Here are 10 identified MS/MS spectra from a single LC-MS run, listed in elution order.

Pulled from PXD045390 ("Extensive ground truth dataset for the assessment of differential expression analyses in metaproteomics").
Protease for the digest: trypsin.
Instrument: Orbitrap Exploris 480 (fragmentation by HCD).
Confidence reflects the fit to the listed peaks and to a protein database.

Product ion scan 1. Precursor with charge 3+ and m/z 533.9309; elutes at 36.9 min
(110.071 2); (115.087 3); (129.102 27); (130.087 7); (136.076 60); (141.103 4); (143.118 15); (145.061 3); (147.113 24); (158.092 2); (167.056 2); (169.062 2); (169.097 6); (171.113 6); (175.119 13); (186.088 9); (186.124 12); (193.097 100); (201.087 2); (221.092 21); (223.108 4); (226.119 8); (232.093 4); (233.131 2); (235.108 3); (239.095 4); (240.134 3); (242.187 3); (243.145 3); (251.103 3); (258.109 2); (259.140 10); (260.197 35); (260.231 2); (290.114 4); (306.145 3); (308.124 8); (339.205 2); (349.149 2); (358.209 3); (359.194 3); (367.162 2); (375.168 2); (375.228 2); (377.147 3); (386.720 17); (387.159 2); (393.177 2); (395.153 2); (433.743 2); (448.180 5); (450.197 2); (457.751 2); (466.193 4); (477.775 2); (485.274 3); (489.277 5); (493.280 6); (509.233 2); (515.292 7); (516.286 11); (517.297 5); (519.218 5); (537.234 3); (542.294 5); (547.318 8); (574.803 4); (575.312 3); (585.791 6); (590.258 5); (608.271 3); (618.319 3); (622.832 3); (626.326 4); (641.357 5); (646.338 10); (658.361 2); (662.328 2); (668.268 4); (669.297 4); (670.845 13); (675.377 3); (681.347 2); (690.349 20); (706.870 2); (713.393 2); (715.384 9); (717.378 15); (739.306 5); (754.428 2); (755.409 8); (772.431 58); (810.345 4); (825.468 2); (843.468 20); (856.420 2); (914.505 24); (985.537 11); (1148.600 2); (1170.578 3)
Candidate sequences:
* GYSGSYAAAPQGTNKK 0.99
Error: +1.2 ppm; Backbone bonds with an ion: 11 of 15; Measured neutral mass: 1598.771 Da
Interpreted peaks: 129.102 -> y1-H2O, 130.087 -> y1-NH3, 136.076 -> imm. Y, 141.103 -> int(AP-CO), 145.061 -> int(SG), 147.113 -> y1, 158.092 -> int(QG-CO), 169.097 -> int(AP), 186.088 -> int(QG), 193.097 -> a2, 221.092 -> b2, 223.108 -> int(YS-CO), 226.119 -> int(PQ), 232.093 -> int(SGS), 235.108 -> int(YA), 240.134 -> int(AAP), 243.145 -> int(NK), 251.103 -> int(YS), 290.114 -> b3-H2O, 306.145 -> int(YAA), 308.124 -> b3, 386.720 -> y7++, 393.177 -> int(SYAA), 395.153 -> int(YSGS), 457.751 -> y9++, 493.280 -> y10++, 547.318 -> y5, 574.803 -> y11++, 618.319 -> y12++, 626.326 -> int(PQGTNK), 668.268 -> b7-H2O, 675.377 -> y6, 681.347 -> y14-H2O++, 690.349 -> y14++, 739.306 -> b8-H2O, 754.428 -> y7-H2O, 755.409 -> y7-NH3, 772.431 -> y7, 810.345 -> b9-H2O, 843.468 -> y8, 914.505 -> y9, 985.537 -> y10, 1148.600 -> y11

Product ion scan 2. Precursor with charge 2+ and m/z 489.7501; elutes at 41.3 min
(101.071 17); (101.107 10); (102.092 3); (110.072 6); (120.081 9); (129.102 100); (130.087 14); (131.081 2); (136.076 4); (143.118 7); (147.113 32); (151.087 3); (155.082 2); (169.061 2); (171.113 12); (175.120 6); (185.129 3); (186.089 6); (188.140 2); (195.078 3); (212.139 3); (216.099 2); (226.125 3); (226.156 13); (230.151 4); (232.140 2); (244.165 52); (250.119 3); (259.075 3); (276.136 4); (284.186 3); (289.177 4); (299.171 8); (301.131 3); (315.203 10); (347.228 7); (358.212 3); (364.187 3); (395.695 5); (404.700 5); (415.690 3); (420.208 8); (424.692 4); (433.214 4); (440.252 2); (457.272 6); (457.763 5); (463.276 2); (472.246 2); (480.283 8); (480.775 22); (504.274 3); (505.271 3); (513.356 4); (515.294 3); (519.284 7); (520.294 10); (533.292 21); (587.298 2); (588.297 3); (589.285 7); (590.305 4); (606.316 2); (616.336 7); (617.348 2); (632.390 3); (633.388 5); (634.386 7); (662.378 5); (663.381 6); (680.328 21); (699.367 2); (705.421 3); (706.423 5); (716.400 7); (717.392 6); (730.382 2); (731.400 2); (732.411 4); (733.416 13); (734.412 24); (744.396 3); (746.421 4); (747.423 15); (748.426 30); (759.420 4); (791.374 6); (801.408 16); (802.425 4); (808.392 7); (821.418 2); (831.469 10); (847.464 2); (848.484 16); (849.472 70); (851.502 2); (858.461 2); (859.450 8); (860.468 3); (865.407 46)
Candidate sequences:
* LGQM[Oxidation]GETVK 0.99
Error: +0.5 ppm; Backbone bonds with an ion: 6 of 8; Measured neutral mass: 977.486 Da
Interpreted peaks: 101.071 -> imm. Q, 101.107 -> imm. K, 129.102 -> y1-H2O, 130.087 -> y1-NH3, 143.118 -> a2, 147.113 -> y1, 171.113 -> b2, 299.171 -> b3, 347.228 -> y3, 395.695 -> y7-H2O++, 404.700 -> y7++, 424.692 -> y8-NH3++, 533.292 -> y5, 680.328 -> y6, 801.408 -> y8-CH4SO, 808.392 -> y7, 865.407 -> y8

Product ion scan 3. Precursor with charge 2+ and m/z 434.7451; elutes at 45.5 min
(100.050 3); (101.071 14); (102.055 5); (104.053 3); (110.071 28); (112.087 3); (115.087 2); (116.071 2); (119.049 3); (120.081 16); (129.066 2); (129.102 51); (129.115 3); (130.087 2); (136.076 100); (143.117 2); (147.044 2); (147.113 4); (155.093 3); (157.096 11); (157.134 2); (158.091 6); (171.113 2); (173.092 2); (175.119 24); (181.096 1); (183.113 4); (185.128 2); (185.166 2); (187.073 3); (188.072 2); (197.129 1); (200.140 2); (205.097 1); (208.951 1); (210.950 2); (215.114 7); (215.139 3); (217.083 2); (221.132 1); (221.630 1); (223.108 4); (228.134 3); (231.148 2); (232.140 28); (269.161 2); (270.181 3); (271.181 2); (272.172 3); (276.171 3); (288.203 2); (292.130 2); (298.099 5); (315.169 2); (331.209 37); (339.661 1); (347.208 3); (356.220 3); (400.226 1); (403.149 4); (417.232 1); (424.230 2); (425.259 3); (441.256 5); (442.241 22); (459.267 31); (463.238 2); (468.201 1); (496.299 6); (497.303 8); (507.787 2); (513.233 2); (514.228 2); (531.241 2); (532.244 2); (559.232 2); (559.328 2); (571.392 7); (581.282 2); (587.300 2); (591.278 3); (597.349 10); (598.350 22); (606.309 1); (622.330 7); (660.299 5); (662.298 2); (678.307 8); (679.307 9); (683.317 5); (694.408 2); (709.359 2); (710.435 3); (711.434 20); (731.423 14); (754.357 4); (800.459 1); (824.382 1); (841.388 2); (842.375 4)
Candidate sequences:
* HC[Carbamidomethyl]GILLR 0.90
Error: +0.9 ppm; Backbone bonds with an ion: 5 of 6; Organism: Rhizobium johnstonii; Measured neutral mass: 867.476 Da
Interpreted peaks: 110.071 -> imm. H, 112.087 -> imm. R-NH3, 129.115 -> imm. R, 158.091 -> y1-NH3, 175.119 -> y1, 288.203 -> y2, 298.099 -> b2, 468.201 -> b4, 571.392 -> y5, 581.282 -> b5, 731.423 -> y6
Another precursor seems to contribute: FKADESYQVGR (3+), giving 232.140 -> y2, 276.171 -> b2, 331.209 -> y3, 347.208 -> b3, 459.267 -> y4, 591.278 -> b5, 622.330 -> y5, 678.307 -> b6, 709.359 -> y6

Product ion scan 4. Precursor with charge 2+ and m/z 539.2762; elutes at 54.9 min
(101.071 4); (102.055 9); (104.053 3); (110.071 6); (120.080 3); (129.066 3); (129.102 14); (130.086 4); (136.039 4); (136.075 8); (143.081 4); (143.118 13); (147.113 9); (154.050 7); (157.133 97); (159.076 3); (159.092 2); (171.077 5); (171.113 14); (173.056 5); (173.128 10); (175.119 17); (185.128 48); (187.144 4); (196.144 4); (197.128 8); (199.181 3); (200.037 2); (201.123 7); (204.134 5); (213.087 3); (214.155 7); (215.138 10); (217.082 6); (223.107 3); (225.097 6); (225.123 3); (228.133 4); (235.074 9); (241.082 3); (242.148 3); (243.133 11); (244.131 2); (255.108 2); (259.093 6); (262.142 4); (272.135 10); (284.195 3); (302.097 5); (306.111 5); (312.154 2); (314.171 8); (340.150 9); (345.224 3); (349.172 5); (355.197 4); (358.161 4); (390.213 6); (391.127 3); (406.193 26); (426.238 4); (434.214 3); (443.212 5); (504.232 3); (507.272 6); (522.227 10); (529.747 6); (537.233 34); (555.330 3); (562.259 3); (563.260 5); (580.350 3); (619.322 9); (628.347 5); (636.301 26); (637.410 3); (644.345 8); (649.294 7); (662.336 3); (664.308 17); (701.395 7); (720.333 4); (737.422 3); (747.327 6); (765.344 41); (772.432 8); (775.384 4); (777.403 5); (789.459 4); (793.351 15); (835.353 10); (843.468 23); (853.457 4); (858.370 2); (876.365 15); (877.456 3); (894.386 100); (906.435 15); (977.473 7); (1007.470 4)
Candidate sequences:
* VALETEVC[Carbamidomethyl]R at M+1 0.90
Backbone bonds with an ion: 7 of 8; Measured neutral mass: 1076.538 Da (M+1 peak)
Interpreted peaks: 102.055 -> imm. E, 143.118 -> a2, 171.113 -> b2, 175.119 -> y1, 284.195 -> b3, 434.214 -> y3, 563.260 -> y4, 664.308 -> y5, 793.351 -> y6, 906.435 -> y7, 977.473 -> y8
Another precursor seems to contribute: ALEEVMGSDK (2+), giving 147.113 -> y1, 185.128 -> b2, 262.142 -> y2, 314.171 -> b3, 349.172 -> y3, 406.193 -> y4, 443.212 -> b4, 537.233 -> y5, 636.301 -> y6, 765.344 -> y7, 894.386 -> y8, 1007.470 -> y9

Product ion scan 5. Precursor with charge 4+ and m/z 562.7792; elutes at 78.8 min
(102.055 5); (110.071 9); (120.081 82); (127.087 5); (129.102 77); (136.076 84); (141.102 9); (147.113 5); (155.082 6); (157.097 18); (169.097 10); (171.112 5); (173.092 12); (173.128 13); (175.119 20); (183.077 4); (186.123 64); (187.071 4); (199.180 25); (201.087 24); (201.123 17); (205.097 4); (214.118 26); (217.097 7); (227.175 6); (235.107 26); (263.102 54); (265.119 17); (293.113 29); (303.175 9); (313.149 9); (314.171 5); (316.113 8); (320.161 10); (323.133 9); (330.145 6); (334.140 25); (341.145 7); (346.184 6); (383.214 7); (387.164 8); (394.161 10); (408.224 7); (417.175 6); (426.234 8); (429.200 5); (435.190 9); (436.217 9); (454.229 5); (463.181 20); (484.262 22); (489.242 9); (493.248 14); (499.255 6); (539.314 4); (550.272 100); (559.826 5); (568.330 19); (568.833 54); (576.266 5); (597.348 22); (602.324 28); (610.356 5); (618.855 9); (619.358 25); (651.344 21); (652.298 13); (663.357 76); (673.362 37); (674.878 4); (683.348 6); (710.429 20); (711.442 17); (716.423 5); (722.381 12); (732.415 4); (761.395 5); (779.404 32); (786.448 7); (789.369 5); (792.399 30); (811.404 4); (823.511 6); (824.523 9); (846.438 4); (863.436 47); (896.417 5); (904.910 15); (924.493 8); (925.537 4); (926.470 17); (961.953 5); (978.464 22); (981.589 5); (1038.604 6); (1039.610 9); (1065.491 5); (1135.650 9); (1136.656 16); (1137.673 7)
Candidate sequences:
* DVILNGTNDKIEFHYADGAR 0.90
Error: -1.9 ppm; Backbone bonds with an ion: 7 of 19; Organism: Rhizobium leguminosarum; Measured neutral mass: 2247.088 Da
Interpreted peaks: 102.055 -> imm. E, 110.071 -> imm. H, 120.081 -> imm. F, 136.076 -> imm. Y, 175.119 -> y1, 303.175 -> y3, 436.217 -> y11+++, 489.242 -> y5, 652.298 -> y6, 789.369 -> y7, 1065.491 -> y9
Another precursor seems to contribute: FDAELGFNGR (2+), giving 263.102 -> b2, 334.140 -> b3, 346.184 -> y3, 463.181 -> b4, 493.248 -> y4, 550.272 -> y5, 576.266 -> b5, 663.357 -> y6, 792.399 -> y7, 863.436 -> y8, 978.464 -> y9

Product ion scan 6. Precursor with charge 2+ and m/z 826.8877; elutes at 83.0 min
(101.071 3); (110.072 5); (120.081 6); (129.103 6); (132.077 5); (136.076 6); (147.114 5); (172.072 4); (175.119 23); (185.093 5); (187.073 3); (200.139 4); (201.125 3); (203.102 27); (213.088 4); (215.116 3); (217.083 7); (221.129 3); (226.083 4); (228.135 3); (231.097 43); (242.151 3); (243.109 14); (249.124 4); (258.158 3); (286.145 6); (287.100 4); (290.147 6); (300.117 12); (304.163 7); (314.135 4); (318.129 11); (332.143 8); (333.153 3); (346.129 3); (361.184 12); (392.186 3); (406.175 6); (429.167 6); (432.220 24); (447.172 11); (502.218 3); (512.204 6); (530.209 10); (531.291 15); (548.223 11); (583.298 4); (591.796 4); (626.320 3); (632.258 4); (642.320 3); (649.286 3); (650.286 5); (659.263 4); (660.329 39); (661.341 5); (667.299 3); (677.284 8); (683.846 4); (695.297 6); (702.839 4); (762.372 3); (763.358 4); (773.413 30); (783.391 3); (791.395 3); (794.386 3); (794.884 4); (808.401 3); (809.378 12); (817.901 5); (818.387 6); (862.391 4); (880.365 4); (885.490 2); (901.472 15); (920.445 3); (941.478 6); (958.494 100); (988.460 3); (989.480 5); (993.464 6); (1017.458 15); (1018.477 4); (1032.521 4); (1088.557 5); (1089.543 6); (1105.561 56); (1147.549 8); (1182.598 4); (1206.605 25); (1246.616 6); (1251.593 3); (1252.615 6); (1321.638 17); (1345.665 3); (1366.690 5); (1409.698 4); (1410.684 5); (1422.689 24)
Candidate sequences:
* TETDTFGQIEVAADR 0.99
Error: -4.9 ppm; Backbone bonds with an ion: 13 of 14; Organism: Rhizobium johnstonii; Measured neutral mass: 1651.761 Da
Interpreted peaks: 101.071 -> imm. Q, 120.081 -> imm. F, 175.119 -> y1, 187.073 -> int(AD), 203.102 -> a2, 213.088 -> b2-H2O, 217.083 -> int(TD), 221.129 -> int(TF-CO), 231.097 -> b2, 242.151 -> int(QI), 249.124 -> int(TF), 290.147 -> y2, 300.117 -> int(TDT-H2O), 314.135 -> b3-H2O, 318.129 -> int(TDT), 332.143 -> b3, 333.153 -> int(FGQ), 361.184 -> y3, 429.167 -> b4-H2O, 432.220 -> y4, 447.172 -> b4, 530.209 -> b5-H2O, 531.291 -> y5, 548.223 -> b5, 642.320 -> y6-H2O, 660.329 -> y6, 677.284 -> b6-H2O, 695.297 -> b6, 702.839 -> y13-H2O++, 773.413 -> y7, 818.387 -> p-NH3++, 880.365 -> b8, 901.472 -> y8, 941.478 -> y9-NH3, 958.494 -> y9, 993.464 -> b9, 1105.561 -> y10, 1206.605 -> y11, 1321.638 -> y12, 1422.689 -> y13

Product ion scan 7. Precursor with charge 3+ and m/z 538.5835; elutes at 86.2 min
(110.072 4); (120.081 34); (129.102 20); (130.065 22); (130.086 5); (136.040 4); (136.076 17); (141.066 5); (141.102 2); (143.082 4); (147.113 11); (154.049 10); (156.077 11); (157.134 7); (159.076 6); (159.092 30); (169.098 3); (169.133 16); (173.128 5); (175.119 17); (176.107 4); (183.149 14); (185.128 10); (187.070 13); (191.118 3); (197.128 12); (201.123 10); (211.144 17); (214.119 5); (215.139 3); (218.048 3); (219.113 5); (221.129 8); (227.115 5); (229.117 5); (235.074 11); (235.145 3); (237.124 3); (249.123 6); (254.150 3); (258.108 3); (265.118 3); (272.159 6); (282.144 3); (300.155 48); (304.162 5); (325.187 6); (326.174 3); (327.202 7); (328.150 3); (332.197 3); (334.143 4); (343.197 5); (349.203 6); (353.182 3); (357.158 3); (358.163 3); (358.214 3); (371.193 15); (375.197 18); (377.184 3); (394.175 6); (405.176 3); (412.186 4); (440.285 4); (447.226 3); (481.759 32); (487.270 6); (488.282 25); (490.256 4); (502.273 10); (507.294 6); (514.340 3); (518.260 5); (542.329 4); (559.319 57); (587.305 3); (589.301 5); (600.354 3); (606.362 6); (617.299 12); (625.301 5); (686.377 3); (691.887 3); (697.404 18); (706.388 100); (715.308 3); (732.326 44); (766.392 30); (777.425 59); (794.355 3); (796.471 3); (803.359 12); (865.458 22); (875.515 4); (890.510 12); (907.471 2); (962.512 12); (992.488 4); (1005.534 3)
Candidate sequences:
* FTYVNWADDNNVR 0.99
Error: +1.0 ppm; Backbone bonds with an ion: 8 of 12; Measured neutral mass: 1612.729 Da
Interpreted peaks: 120.081 -> imm. F, 136.076 -> imm. Y, 159.092 -> imm. W, 175.119 -> y1, 221.129 -> a2, 249.123 -> b2, 394.175 -> b3-H2O, 412.186 -> b3, 502.273 -> y4, 617.299 -> y5, 625.301 -> b5, 732.326 -> y6, 794.355 -> b6-NH3, 803.359 -> y7
Another precursor seems to contribute: ADLAFAIAER (2+), giving 187.070 -> b2, 300.155 -> b3, 304.162 -> y2, 371.193 -> b4, 375.197 -> y3, 488.282 -> y4, 518.260 -> b5, 559.319 -> y5, 589.301 -> b6, 706.388 -> y6, 777.425 -> y7, 890.510 -> y8, 1005.534 -> y9

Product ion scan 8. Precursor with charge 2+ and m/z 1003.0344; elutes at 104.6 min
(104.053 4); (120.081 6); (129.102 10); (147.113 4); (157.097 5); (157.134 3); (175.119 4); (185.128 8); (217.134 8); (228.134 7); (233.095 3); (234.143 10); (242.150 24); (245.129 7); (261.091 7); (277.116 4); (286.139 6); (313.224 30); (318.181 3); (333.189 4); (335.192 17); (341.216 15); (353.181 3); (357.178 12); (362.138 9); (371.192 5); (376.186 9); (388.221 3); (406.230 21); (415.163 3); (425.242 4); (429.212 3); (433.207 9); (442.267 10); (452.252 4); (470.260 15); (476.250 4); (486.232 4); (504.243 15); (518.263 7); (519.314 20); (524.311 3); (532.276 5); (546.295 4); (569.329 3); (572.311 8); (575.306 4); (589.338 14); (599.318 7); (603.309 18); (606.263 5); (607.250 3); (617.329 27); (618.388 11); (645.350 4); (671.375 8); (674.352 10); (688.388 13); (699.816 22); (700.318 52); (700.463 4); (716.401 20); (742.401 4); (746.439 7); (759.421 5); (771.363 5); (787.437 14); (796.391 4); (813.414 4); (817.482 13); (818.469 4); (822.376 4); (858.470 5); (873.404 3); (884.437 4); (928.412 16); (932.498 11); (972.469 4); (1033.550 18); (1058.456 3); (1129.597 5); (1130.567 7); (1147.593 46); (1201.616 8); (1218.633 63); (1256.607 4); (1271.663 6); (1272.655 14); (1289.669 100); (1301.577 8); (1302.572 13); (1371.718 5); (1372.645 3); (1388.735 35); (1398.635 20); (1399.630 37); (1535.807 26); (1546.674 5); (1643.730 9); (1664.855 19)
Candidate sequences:
* LAGVEFVAANTDAQVLATSK 0.99
Error: +0.7 ppm; Backbone bonds with an ion: 18 of 19; Measured neutral mass: 2004.054 Da
Interpreted peaks: 120.081 -> imm. F, 129.102 -> y1-H2O, 147.113 -> y1, 157.097 -> int(GV), 157.134 -> a2, 185.128 -> b2, 228.134 -> int(QV), 234.143 -> y2, 242.150 -> b3, 277.116 -> int(EF), 286.139 -> int(GVE), 313.224 -> a4, 318.181 -> int(FVA), 335.192 -> y3, 341.216 -> b4, 357.178 -> int(AGVE), 376.186 -> int(VEF), 388.221 -> y4-H2O, 406.230 -> y4, 433.207 -> int(GVEF), 442.267 -> a5, 452.252 -> b5-H2O, 470.260 -> b5, 519.314 -> y5, 589.338 -> a6, 599.318 -> b6-H2O, 617.329 -> b6, 618.388 -> y6, 716.401 -> b7, 746.439 -> y7, 787.437 -> b8, 817.482 -> y8, 858.470 -> b9, 932.498 -> y9, 1033.550 -> y10, 1129.597 -> y11-H2O, 1130.567 -> y11-NH3, 1147.593 -> y11, 1201.616 -> y12-NH3, 1218.633 -> y12, 1271.663 -> y13-H2O, 1272.655 -> y13-NH3, 1289.669 -> y13, 1371.718 -> y14-NH3, 1388.735 -> y14, 1535.807 -> y15, 1664.855 -> y16
Another precursor seems to contribute: METPFPPFEPNGPDDSAR (2+), giving 175.119 -> y1, 261.091 -> b2, 333.189 -> y3, 362.138 -> b3, 606.263 -> b5, 928.412 -> y9, 1301.577 -> y12, 1398.635 -> y13

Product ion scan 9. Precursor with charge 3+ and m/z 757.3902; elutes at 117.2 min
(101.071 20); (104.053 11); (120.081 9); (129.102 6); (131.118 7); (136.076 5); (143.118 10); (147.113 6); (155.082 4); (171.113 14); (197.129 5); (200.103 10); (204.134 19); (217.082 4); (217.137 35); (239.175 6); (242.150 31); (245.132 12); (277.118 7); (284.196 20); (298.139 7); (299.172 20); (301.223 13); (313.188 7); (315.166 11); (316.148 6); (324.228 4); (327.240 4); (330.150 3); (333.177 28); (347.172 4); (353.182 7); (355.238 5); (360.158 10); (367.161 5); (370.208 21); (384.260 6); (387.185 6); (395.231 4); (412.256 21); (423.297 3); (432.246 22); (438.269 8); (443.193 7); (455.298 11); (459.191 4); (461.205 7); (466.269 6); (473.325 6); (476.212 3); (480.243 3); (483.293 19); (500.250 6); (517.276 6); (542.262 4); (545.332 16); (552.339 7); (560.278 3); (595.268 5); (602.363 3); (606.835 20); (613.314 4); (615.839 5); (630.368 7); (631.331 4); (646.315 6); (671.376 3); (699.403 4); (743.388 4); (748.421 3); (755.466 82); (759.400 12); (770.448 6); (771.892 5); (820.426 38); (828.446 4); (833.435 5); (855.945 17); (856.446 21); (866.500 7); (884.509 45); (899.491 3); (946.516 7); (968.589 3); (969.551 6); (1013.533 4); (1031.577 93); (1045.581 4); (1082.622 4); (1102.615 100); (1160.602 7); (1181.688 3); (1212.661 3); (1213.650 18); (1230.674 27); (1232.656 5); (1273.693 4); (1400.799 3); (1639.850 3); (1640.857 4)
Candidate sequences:
* MLDTVAPGPDIDVLMNDIGRK 0.99
Error: +1.8 ppm; Backbone bonds with an ion: 14 of 20; Measured neutral mass: 2269.149 Da
Interpreted peaks: 104.053 -> imm. M, 129.102 -> y1-H2O, 147.113 -> y1, 217.137 -> a2, 245.132 -> b2, 360.158 -> b3, 443.193 -> b4-H2O, 461.205 -> b4, 473.325 -> y4, 542.262 -> b5-H2O, 560.278 -> b5, 743.388 -> y13++, 771.892 -> y14++, 820.426 -> y15++, 833.435 -> y7, 855.945 -> y16++, 856.446 -> y16++ iso1, 946.516 -> y8, 1045.581 -> y9, 1160.602 -> y10, 1273.693 -> y11, 1639.850 -> y15, 1640.857 -> y15 iso1
Another precursor seems to contribute: LGIQAFEPILVEGK (2+), giving 171.113 -> b2, 204.134 -> y2, 284.196 -> b3, 333.177 -> y3, 412.256 -> b4, 432.246 -> y4, 483.293 -> b5, 545.332 -> y5, 755.466 -> y7, 759.400 -> b7, 884.509 -> y8, 1031.577 -> y9, 1082.622 -> b10, 1102.615 -> y10, 1181.688 -> b11, 1230.674 -> y11

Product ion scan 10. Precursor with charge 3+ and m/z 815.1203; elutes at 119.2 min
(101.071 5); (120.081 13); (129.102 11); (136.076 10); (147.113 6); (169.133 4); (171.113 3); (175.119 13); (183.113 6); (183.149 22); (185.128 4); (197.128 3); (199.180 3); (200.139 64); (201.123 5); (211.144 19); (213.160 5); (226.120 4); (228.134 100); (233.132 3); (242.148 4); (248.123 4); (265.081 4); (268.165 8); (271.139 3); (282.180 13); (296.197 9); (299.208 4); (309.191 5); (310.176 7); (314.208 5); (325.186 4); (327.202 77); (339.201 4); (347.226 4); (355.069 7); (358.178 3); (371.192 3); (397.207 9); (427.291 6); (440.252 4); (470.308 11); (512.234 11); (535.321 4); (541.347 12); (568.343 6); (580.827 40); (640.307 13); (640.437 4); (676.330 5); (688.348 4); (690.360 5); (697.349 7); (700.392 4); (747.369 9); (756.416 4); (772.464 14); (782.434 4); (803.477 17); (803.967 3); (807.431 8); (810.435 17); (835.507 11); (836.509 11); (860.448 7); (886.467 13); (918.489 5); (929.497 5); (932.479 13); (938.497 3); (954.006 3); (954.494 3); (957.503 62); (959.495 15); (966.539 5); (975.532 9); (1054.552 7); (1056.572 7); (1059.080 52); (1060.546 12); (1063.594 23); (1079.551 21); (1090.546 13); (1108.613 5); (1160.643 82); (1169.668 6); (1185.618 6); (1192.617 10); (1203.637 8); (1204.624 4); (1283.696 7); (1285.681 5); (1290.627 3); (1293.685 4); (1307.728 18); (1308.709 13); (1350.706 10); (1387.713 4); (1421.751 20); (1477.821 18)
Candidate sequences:
* NLVPLADDKGLFPPYYVAPVVR 0.99
Error: +3.3 ppm; Backbone bonds with an ion: 13 of 21; Measured neutral mass: 2442.339 Da
Interpreted peaks: 120.081 -> imm. F, 136.076 -> imm. Y, 169.133 -> int(VP-CO), 171.113 -> int(GL), 175.119 -> y1, 183.149 -> int(PL-CO), 185.128 -> int(LA), 197.128 -> int(VP), 200.139 -> a2, 211.144 -> int(PL), 213.160 -> int(LV), 228.134 -> b2, 268.165 -> int(VAP), 282.180 -> int(PLA), 296.197 -> int(PVV), 299.208 -> a3, 309.191 -> b3-H2O, 310.176 -> b3-NH3, 327.202 -> b3, 358.178 -> int(PPY), 397.207 -> int(PLAD), 470.308 -> y4, 512.234 -> int(PLADD), 541.347 -> y5, 580.827 -> y10++, 803.477 -> y7, 918.489 -> y16++, 954.006 -> y17++, 966.539 -> b9, 1059.080 -> y19++, 1063.594 -> y9, 1108.613 -> y20++, 1160.643 -> y10, 1283.696 -> b12, 1307.728 -> y11, 1477.821 -> b14